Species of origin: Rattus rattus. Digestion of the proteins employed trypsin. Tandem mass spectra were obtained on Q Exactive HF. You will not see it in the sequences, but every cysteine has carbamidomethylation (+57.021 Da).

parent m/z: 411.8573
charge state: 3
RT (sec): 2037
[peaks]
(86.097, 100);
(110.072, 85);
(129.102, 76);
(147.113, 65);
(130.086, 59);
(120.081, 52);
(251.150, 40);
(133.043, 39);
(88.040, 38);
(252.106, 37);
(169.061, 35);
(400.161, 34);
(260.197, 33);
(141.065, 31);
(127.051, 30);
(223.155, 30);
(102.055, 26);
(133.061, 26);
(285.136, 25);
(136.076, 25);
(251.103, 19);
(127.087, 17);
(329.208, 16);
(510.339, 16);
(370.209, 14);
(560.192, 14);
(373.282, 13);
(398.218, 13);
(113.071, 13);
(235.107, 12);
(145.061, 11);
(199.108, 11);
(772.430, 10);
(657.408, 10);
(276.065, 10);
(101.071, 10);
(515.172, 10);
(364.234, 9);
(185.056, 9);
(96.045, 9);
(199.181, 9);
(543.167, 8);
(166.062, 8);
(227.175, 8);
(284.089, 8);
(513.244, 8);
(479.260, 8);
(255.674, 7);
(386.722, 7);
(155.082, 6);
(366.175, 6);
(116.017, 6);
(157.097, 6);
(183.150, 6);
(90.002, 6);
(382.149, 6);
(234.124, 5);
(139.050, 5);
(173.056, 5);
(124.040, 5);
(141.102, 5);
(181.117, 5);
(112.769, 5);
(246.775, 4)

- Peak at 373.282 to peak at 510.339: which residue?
  For a gap of 137.057, the match is histidine (H), with residue mass 137.059.

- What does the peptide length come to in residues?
  Its length is 10 residues.

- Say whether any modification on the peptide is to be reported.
  No, none.

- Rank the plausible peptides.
  EGDCDFHILK (very high, 99%)

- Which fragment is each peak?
  imm. L/I 86.097
imm. H 110.072
y(1)-H2O 129.102
y(1) 147.113
y(1)-NH3 130.086
imm. F 120.081
int(HI) 251.150
imm. C(cam) 133.043
imm. D 88.040
b(2)-H2O 169.061
int(DFH) 400.161
y(2) 260.197
int(HI-CO) 223.155
a(1) 102.055
int(FH) 285.136
y(5)++ 329.208
y(4) 510.339
int(CDFH) 560.192
y(3) 373.282
int(FHI) 398.218
int(GD-CO) 145.061
y(6) 772.430
y(5) 657.408
int(DC) 276.065
int(HIL) 364.234
int(IL-CO) 199.181
int(IL) 227.175
b(3)-H2O 284.089
int(DFHI) 513.244
y(4)++ 255.674
y(6)++ 386.722
int(GD) 173.056

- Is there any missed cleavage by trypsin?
  None present.

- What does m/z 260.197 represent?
  That's y(2) at m/z 260.197, in other words the last 2 residues (LK), charge 1+.

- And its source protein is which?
  Alpha-2-HS-glycoprotein (Ahsg, P24090, Rattus norvegicus), residues 111 to 120.

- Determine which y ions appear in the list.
  y1, y2, y3, y4, y5 and y6.